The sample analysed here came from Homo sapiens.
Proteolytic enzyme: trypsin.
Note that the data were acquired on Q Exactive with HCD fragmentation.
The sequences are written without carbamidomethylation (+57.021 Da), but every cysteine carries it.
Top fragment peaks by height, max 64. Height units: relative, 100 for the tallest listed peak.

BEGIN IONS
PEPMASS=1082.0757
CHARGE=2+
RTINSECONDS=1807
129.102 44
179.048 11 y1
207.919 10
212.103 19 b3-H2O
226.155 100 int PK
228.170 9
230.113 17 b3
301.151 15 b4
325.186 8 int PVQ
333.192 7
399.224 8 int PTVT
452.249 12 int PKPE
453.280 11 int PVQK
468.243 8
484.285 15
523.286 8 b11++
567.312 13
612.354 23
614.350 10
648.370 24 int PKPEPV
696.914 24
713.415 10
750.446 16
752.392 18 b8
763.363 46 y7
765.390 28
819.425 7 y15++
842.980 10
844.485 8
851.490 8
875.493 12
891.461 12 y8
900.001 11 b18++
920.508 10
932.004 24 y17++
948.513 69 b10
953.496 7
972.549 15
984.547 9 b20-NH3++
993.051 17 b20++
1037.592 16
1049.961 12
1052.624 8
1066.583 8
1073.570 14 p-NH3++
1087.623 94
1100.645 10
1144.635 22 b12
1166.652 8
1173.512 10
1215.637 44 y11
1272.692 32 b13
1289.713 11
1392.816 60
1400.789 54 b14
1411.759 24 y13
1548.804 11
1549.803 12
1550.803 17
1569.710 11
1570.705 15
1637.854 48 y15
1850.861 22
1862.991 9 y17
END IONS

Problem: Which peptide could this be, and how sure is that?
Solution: ASAAPKPEPVPVQKPTVTSVC
Confidence: 0.99
Alternatives: none close

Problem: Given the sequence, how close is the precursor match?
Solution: We calculate m/z 1082.0775, so the error is -1.7 ppm.

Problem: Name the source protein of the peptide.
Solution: Isoform 2 of PDZ and LIM domain protein 5 (PDLIM5, Q96HC4-2), residues 84 to 104 (shared; other genes: 1).

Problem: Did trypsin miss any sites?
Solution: Missed sites: 0.

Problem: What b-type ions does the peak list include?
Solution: b3, b4, b8, b10, b11, b12, b13, b14, b18 and b20.